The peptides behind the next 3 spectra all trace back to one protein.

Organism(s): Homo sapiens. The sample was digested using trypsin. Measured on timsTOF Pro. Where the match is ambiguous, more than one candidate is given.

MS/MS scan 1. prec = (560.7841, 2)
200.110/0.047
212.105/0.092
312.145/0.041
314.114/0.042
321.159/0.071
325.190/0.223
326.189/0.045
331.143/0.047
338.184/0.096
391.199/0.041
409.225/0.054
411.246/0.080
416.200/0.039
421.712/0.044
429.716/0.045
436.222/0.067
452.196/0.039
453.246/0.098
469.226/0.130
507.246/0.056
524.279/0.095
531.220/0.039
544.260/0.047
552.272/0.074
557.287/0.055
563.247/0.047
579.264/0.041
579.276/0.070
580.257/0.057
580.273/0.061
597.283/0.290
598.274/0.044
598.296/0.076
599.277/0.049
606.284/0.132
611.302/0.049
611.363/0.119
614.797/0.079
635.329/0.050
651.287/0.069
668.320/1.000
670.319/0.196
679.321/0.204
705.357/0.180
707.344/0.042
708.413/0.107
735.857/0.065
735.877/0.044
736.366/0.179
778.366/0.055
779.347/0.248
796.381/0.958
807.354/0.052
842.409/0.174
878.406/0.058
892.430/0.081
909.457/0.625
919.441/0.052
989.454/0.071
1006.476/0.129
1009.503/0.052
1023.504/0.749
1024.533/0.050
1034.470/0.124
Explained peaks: 212.11: b2; 321.16: y2-17; 325.19: b3; 331.14: internal AQM; 338.18: y2; 436.22: b4-17; 452.20: y3-17; 453.25: b4; 469.23: y3; 524.28: b5; 552.27: parent-17^2; 579.28: y4-18; 580.26: y4-17; 597.28: y4; 651.29: y5-17; 668.32: y5; 779.35: y6-17; 796.38: y6; 892.43: y7-17; 909.46: y7; 1006.48: y8-17; 1023.50: y8
Rank 1: PNLQAQMYR, confident, 99%

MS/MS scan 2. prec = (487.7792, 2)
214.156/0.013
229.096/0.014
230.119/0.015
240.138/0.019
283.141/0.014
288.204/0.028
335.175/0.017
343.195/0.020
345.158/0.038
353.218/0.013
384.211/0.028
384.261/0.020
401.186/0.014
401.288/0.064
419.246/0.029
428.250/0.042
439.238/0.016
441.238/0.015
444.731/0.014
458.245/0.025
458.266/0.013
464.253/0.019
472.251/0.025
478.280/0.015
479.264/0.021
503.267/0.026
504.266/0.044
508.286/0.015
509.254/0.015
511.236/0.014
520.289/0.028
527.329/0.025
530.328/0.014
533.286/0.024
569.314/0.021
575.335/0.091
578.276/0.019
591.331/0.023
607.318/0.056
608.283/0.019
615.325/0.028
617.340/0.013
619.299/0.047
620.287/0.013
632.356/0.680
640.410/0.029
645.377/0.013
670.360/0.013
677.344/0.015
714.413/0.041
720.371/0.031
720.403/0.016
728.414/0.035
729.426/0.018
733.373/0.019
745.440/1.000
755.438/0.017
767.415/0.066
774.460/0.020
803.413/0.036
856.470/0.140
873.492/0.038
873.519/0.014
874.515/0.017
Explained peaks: 288.20: y2; 343.20: b3; 345.16: internal IGC(pam); 384.26: y3-17; 401.29: y3; 458.25: internal IGC(pam)L; 479.26: parent-17^2; 575.34: y4; 615.33: y5-17; 632.36: y5; 728.41: y6-17; 745.44: y6; 856.47: y7-17; 873.49: y7
Rank 1: TQIGC(pam)LLR, confident, 99%

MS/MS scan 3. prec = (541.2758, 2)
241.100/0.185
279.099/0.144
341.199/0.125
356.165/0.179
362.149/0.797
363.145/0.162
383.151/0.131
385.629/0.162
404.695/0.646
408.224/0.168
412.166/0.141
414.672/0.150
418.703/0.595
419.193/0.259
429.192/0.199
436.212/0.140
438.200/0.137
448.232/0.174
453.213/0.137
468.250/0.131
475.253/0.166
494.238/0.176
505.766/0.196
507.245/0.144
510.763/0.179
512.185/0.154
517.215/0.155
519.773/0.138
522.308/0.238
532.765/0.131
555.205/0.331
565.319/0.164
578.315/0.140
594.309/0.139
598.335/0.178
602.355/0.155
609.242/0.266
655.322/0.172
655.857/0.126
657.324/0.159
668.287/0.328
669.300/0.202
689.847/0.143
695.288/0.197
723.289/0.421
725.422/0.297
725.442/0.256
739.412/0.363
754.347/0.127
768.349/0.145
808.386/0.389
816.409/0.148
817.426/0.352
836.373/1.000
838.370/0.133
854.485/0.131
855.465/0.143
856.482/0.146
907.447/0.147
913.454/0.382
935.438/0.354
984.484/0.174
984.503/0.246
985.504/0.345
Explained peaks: 362.15: b6^2; 383.15: internal AC(pam)H; 448.23: y7-18^2; 494.24: internal HENL; 532.77: parent-17^2; 602.36: y5; 609.24: b5; 723.29: b6; 739.41: y6; 836.37: b7; 907.45: a8; 913.45: y7; 935.44: b8; 984.48: y8
Rank 1: PAC(pam)HENLVK, confident, 99%

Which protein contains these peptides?
AP-2 complex subunit alpha-2 (AP2A2, O94973).

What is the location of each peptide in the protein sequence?
PACHENLVK (489-497), TQIGCLLR (899-906), PNLQAQMYR (909-917).

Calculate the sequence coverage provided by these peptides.
The peptides include 26 of the 939 residues of the protein (3%).